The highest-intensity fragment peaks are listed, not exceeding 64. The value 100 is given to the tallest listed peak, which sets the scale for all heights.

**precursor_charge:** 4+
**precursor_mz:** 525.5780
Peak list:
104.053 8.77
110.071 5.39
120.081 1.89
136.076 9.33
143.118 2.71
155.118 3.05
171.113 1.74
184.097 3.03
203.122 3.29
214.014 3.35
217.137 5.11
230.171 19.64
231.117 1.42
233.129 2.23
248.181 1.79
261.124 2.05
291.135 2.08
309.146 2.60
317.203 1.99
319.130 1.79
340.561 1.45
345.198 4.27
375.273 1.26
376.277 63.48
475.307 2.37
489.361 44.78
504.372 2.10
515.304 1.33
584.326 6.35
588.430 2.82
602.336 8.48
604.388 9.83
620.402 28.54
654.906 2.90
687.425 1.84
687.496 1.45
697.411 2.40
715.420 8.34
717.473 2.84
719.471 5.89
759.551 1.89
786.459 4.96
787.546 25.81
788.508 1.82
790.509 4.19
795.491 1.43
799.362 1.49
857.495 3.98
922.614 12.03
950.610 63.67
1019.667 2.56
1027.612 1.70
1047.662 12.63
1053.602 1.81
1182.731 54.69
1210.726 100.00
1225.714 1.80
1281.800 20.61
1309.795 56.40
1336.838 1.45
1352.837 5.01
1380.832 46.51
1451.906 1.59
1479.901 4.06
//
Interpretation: (tmt)-SLK(tmt)YPYVAVMLK(tmt)
ID confidence: 0.99
Modifications: a TMT 6/10/11-plex tag on the N-terminus, a TMT 6/10/11-plex tag on K3 and a TMT 6/10/11-plex tag on K12; Precursor mass error: -0.2 ppm; Explained intensity: 85%; Bond coverage: 10 of 11; Protein match: COMM domain-containing protein 6 (COMMD6, Q7Z4G1); Position in protein: 37-48; Residues the ladder does not order: L2-K3
Interpreted peaks: 376.277 = y1 | 489.361 = y2 | 620.402 = y3 | 719.471 = y4 | 790.509 = y5 | 317.203 = b1 | 787.546 = b3 | 950.610 = b4 | 1047.662 = b5 | 1210.726 = b6 | 1309.795 = b7 | 1380.832 = b8 | 1479.901 = b9 | 759.551 = a3 | 922.614 = a4 | 1019.667 = a5 | 1182.731 = a6 | 1281.800 = a7 | 1352.837 = a8 | 1451.906 = a9 | 143.118 = internal VA-CO | 171.113 = internal VA | 203.122 = internal VM-CO | 231.117 = internal VM | 233.129 = internal YP-CO | 261.124 = internal YP | 104.053 = imm M | 136.076 = imm Y | 230.171 = whole tag

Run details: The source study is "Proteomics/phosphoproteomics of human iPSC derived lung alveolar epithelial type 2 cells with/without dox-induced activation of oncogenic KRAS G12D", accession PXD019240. The sample analysed here came from Homo sapiens. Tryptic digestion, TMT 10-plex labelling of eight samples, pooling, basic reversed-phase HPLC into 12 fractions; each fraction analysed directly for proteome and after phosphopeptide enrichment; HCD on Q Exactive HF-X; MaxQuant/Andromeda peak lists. Conditions of this sample: strain: iPSC line with NKX2-1 GFP and SFTPC tdTomato reporters; material: iPSC-derived alveolar epithelial type 2 cells; genotype: doxycycline-inducible KRAS G12D in AAVS1; extract: whole proteome; tmt mix: doxycycline vs vehicle. Proteolytic enzyme: trypsin. The instrument used was Q Exactive HF-X. These are deconvoluted peaks, so an ion of higher charge, the precursor included, can appear at its 1+ m/z.